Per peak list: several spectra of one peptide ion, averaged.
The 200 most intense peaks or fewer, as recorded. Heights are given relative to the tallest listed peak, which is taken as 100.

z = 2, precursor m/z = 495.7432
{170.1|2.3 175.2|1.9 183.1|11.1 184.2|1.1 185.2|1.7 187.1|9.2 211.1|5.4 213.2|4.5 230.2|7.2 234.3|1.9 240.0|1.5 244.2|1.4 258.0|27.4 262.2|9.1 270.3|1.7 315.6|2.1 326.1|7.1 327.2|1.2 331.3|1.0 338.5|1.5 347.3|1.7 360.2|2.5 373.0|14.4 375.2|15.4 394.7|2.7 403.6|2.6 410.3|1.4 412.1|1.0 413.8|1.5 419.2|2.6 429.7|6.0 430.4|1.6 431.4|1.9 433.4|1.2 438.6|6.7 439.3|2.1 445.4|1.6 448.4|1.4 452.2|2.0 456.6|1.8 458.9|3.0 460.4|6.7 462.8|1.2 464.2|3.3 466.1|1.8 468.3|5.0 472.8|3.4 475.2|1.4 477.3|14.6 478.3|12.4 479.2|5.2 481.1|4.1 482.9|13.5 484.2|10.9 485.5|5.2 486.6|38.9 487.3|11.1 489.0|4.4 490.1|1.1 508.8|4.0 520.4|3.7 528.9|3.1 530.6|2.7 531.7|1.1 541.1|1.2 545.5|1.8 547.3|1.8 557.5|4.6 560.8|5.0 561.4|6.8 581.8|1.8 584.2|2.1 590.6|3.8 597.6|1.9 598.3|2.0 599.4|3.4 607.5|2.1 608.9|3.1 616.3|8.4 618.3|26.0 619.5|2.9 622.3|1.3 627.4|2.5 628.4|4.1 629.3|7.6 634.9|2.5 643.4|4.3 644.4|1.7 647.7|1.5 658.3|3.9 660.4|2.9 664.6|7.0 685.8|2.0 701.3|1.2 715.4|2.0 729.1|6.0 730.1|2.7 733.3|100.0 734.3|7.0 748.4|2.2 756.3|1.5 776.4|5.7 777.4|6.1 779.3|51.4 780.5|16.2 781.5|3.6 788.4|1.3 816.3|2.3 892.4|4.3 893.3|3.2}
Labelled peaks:
* 262.2 = y2
* 375.2 = y3
* 561.4 = y4
* 618.3 = y5
* 733.3 = y6
* 258.0 = b2
* 373.0 = b3
* 616.3 = b5
* 816.3 = b7
* 598.3 = b5-H2O
* 230.2 = a2
* 486.6 = p-H2O(2+)
* 734.3 = y6 iso1
Putative IDs: {"AWDGWISR": "near certain"}
Theoretical neutral mass: 989.4719 Da; Matched intensity: 39%; Cleavages seen: 6 of 7; Species: Schizosaccharomyces pombe; Residues the ladder does not order: A1-W2

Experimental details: Species of origin: Schizosaccharomyces pombe. The spectra were recorded with CID fragmentation. MS2 resolution: low (0.5 m/z tolerance).